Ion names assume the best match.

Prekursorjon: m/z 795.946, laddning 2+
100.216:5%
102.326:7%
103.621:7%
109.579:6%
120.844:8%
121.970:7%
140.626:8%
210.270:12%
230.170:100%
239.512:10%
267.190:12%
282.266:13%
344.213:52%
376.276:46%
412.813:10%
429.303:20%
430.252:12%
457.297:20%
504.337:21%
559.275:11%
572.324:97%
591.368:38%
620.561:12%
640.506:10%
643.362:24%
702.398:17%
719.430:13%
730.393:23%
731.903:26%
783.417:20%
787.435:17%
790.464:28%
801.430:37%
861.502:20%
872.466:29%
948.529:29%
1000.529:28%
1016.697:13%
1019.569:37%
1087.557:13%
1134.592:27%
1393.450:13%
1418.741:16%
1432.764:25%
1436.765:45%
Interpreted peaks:
230.170 → intact tag
344.213 → b1
376.276 → y1
429.303 → a2
457.297 → b2
504.337 → y2
572.324 → b3
591.368 → y3
643.362 → b4
702.398 → y4-NH3
719.430 → y4
730.393 → b5
783.417 → b6-H2O
787.435 → p-NH3^2
790.464 → y5
801.430 → b6
861.502 → y6
872.466 → b7
948.529 → y7
1000.529 → b8
1019.569 → y8
1087.557 → b9
1134.592 → y9
Putative peptide: [TMT6plex]-NLDASAAQSQK[TMT6plex]
Confidence in the match: 0.99
Modifications: a TMT 6/10/11-plex tag on the N-terminus and a TMT 6/10/11-plex tag on K11
Formula: C61[13C]8H117N17[15N]2O23
Calculated mass: 1589.8779 Da
Bonds covered: 10 of 10
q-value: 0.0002

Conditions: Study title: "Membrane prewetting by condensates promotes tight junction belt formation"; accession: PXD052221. The biological source of the sample is Canis lupus familiaris. Sample details: strain: MDCK-II. The proteins underwent trypsin digestion. Run on Orbitrap Fusion Lumos.